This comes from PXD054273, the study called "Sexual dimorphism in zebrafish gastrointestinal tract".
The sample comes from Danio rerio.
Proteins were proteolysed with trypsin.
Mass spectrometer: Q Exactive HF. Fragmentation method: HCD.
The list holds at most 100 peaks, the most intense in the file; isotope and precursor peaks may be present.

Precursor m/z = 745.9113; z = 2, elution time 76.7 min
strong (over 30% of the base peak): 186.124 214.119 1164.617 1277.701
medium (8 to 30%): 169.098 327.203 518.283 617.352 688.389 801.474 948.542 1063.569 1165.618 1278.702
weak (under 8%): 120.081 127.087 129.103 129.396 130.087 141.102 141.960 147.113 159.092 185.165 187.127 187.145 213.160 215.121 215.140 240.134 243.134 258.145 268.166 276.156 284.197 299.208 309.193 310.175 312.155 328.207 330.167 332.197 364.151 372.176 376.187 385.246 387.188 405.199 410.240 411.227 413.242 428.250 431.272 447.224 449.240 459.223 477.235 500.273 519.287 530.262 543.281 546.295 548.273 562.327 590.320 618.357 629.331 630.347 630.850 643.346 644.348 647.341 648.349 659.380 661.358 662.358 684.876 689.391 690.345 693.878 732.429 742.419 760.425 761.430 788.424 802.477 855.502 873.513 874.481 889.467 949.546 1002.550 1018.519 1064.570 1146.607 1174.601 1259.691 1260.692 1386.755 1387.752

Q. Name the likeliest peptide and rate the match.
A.
* NVLTDFLAVLEEK (prob. 99%)

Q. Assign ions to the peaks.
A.
186.124  a2
214.119  b2
1164.617  y10
1277.701  y11
518.283  y4
688.389  y6
1063.569  y9
327.203  b3
1278.702  y11 13C
1165.618  y10 13C
948.542  y8
617.352  y5
801.474  y7
387.188  y3-18
276.156  y2
1064.570  y9 13C
405.199  y3
215.140  internal-LT
689.391  y6 13C
187.127  a2 13C
447.224  internal-DFLA
258.145  y2-18
949.546  y8 13C
477.235  internal-LTDF
1259.691  y11-18
147.113  y1
129.103  y1-18
802.477  y7 13C
330.167  internal-LTD
309.193  b3-18
630.347  y11-18^2
428.250  b4
364.151  internal-TDF
187.145  internal-LT-28
519.287  y4 13C
215.121  b2 13C
120.081  F immonium
310.175  b3-17
185.165  internal-VL-28
376.187  internal-DFL
213.160  internal-VL
618.357  y5 13C
312.155  internal-LTD-18
1146.607  y10-18
284.197  internal-LAV
1260.692  y11-18 13C
690.345  b6
328.207  b3 13C
243.134  internal-LE
299.208  a3
372.176  internal-LEE
130.087  y1-17
332.197  internal-FLA
500.273  y4-18
630.850  y11-18^2 13C
543.281  b5
413.242  internal-AVLE
410.240  b4-18
411.227  b4-17

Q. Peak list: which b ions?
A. b2, b3, b4, b5 and b6.

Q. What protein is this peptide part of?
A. Receptor expression-enhancing protein (zgc:101744, B0S784), residues 17 to 29.